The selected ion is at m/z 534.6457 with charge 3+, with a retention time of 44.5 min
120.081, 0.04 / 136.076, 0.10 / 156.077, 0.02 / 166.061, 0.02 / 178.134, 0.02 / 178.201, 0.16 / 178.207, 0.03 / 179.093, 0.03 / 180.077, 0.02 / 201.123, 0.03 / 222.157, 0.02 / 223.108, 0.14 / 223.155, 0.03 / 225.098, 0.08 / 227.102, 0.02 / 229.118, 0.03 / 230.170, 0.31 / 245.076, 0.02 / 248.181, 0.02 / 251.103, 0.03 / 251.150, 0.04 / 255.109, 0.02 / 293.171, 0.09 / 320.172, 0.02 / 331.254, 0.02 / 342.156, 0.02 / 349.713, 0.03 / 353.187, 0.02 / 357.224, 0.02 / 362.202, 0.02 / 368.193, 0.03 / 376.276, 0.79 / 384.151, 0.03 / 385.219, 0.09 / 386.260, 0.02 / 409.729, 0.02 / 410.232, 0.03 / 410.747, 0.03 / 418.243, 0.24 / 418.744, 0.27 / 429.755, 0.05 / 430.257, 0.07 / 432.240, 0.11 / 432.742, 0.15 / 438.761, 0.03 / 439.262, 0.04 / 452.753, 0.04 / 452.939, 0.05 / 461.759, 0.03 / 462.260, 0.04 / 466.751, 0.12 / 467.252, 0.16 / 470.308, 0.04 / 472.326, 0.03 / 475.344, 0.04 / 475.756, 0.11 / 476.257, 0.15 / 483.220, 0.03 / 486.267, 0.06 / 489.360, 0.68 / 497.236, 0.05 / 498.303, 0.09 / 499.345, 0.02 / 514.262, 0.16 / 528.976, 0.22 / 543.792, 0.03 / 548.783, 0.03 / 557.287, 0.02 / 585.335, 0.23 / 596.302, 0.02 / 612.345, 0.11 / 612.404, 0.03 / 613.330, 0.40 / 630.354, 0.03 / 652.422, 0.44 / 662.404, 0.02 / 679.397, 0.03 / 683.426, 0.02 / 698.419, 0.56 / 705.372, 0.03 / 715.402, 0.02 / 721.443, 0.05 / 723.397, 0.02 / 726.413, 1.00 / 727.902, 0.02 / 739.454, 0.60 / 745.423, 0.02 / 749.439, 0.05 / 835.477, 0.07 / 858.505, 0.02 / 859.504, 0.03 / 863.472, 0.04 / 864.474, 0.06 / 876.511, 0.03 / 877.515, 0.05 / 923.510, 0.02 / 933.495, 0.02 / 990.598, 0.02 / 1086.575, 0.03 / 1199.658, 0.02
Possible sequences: {"IDREVLHSYLK[+229.1629]": "99%"}
Molecular formula: C70[13C]4H121N18[15N]O20; Monoisotopic mass: 1600.9140 Da; Error: +0.8 ppm; Intensity explained: 68%; Bond coverage: 9 of 10; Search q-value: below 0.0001; Species: Mus musculus; Measured neutral mass: 1600.915 Da
Peak identities: 136.076 is imm. Y, 201.123 is a2, 223.108 is internal SY-CO, 223.155 is internal LH-CO, 225.098 is internal HS, 229.118 is b2, 230.170 is whole tag, 251.103 is internal SY, 251.150 is internal LH, 357.224 is a3, 368.193 is b3-NH3, 376.276 is y1, 385.219 is b3, 429.755 is y5-H2O++, 432.240 is b7++, 438.761 is y5++, 466.751 is b8-H2O++, 475.756 is b8++, 486.267 is a4, 489.360 is y2, 497.236 is b4-NH3, 498.303 is internal REVL, 514.262 is b4, 557.287 is b9++, 585.335 is a5, 596.302 is b5-NH3, 613.330 is b5, 652.422 is y3, 698.419 is a6, 721.443 is y4-H2O, 726.413 is b6, 739.454 is y4, 835.477 is a7, 858.505 is y5-H2O, 863.472 is b7, 876.511 is y5

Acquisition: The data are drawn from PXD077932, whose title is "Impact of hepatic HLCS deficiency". The biological source of the sample is Mus musculus. The sample: run type: fraction series; material: liver; genotype: Hlcs floxed; time: 24 h fasted; tmt mix: eGFP-injected control and iCre-injected Hlcs liver knockout; fraction: 13. Peptides were produced with trypsin as the protease. Acquisition: HCD on Orbitrap Fusion Lumos.